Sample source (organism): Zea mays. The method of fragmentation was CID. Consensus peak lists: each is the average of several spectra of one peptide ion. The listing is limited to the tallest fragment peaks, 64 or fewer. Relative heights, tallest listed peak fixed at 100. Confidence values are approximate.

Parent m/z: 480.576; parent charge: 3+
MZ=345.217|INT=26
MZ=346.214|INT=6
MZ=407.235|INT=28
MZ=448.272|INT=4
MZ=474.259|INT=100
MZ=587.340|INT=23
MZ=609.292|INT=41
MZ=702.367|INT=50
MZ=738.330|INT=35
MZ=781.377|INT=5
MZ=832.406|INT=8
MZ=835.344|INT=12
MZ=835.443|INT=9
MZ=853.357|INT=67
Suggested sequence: HGLVSDEDIEGLR
Confidence in the match: high, 99%
Not ruled out: n/a
PTMs: none | Calculated mass: 1438.7052 Da | Share of listed intensity explained: 92% | Order taken from the database: H1-V4, S5-D6, G11-R13
What each peak is: 345.217 = y3+, 474.259 = y4+, 587.340 = y5+, 702.367 = y6+, 407.235 = b4+, 609.292 = b6+, 738.330 = b7+, 853.357 = b8+, 835.344 = b8-H2O+